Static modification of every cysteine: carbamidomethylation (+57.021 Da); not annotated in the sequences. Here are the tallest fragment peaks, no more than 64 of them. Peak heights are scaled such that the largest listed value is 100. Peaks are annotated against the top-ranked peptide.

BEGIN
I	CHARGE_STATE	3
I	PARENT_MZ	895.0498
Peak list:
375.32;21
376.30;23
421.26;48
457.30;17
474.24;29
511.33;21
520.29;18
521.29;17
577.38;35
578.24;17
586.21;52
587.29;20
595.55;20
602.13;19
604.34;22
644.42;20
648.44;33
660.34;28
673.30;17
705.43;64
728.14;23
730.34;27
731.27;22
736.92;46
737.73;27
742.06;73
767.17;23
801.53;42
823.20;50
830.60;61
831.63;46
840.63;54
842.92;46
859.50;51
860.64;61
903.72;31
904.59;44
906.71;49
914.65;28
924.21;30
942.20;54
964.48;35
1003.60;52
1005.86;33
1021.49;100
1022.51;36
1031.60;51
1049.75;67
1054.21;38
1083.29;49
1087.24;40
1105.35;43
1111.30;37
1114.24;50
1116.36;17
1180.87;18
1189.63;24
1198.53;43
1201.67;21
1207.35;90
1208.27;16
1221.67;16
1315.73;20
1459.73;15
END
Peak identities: y4 (376.30); y6 +NS (577.38); y7 +A (648.44); y8 +G (705.43); y11 +SGN[Deamidated] (964.48); y12 +G (1021.49); y12(2+) (511.33); y13(2+) +W (604.34); y16(2+) +STS (742.06); y19(2+) +NSQ (906.71); y20(2+) +A (942.20); y22(2+) +GA (1005.86); y23(2+) +S (1049.75); y24(2+) +E (1114.24); b5 (457.30); b6 +E (586.21); b7 +S (673.30); b8 +G (730.34); b9 +A (801.53); b13 (1201.67); b18(2+) (860.64); b23(2+) (1054.21); b24(2+) +N (1111.30); y13-18 (1189.63); y25(2+) or y13 (1207.35); y6 13C (578.24); b6 13C (587.29); y12 13C (1022.51)
Peptide: GGGVWESGAANSQSTSWGSGN[Deamidated]GANSGGSR
Match probability: 0.95
Chemical formula: C107H159N37O45 | Calculated mass: 2682.1291 Da | Mass error: -0.6 ppm | Explained intensity: 50% | Bond coverage: 15 of 28 | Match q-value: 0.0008 | Protein match: Trinucleotide repeat-containing gene 6A protein (TNRC6A, Q8NDV7) | Position in protein: 570-598 | Organism: Homo sapiens

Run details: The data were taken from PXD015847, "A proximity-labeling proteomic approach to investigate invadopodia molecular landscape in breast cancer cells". Source organism: Homo sapiens. Sample details: strain: MDA-MB-231; material: cells; extract: avidin pulldown of biotinylated proteins. Digest: trypsin. For these measurements the instrument was LTQ Orbitrap Velos. Fragment m/z values are accurate only to about 0.5.